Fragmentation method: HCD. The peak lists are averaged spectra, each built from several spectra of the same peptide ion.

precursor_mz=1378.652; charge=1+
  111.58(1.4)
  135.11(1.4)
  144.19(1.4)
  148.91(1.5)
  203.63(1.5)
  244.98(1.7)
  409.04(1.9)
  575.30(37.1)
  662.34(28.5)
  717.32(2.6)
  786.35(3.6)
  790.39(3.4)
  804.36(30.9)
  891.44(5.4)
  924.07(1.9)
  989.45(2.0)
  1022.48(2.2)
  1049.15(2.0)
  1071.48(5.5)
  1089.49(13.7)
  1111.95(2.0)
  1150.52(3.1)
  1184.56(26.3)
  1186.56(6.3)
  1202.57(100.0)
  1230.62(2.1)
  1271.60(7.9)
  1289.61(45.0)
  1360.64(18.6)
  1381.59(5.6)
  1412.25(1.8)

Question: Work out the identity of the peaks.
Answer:
m/z 1202.57: b11+
m/z 1289.61: b12+
m/z 575.30: y6+
m/z 804.36: b7+
m/z 662.34: y7+
m/z 1184.56: b11-H2O+
m/z 1360.64: p-H2O+
m/z 1089.49: b10+
m/z 1271.60: b12-H2O+
m/z 1071.48: b10-H2O+
m/z 891.44: y9+
m/z 786.35: b7-H2O+
m/z 790.39: y8+
m/z 717.32: b6+
m/z 1022.48: y10+

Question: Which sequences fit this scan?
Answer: DIQMTQSPSTLSA
Confidence in the match: high

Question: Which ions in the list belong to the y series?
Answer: y6, y7, y8, y9 and y10.

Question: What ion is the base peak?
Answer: m/z 1202.57 is due to b11+, that is, the first 11 residues (DIQMTQSPSTL), charge 1+.